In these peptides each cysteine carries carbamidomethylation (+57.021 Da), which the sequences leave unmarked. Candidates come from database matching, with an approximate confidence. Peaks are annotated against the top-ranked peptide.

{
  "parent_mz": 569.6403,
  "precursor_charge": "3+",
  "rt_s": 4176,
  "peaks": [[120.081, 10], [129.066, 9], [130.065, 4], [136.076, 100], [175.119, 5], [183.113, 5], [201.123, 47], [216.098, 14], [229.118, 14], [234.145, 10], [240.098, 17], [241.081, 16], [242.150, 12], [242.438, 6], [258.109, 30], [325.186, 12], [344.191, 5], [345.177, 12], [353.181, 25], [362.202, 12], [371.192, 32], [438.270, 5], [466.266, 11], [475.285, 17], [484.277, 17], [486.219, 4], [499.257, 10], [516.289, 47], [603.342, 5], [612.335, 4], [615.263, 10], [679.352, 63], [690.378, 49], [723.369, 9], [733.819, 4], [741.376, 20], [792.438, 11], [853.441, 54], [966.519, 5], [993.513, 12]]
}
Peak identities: y2+ +SK = 234.145 | y3+ +Q = 362.202 | y4+ +I = 475.285 | y5+ +Q = 603.342 | y6+ +S = 690.378 | y7+ +Y = 853.441 | y8+ +I = 966.519 | b2+ +EQ = 258.109 | b3+ +I = 371.192 | b4+ +I = 484.277 | b5+ +Q = 612.335 | b6+ +E = 741.376 | y3-H2O+ = 344.191 | y3-NH3+ = 345.177 | b2-H2O+ = 240.098 | b2-NH3+ = 241.081 | b3-H2O+ = 353.181 | b4-H2O+ = 466.266 | b6-H2O+ = 723.369 | SQ internal = 216.098 | QI internal = 242.150 | imm Y = 136.076
Match: EQIIQEIYSQIQSK (99%)
Error: +6.1 ppm
From protein: Transketolase (TKT, P29401)
Protein positions: 268-281
Taxon: Homo sapiens

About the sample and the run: Taxon: Homo sapiens. Recorded for this sample: strain: HCA2-hTert; material: primary fibroblasts; genotype: wild type; treatment: heavy SILAC labeling (13C6 Arg, 13C6 Lys); time: 4 days of labeling; medium: SILAC MEM with 15% dialyzed FBS; setting: confluent quiescent culture; fraction: 4. Fragmentation was carried out by HCD.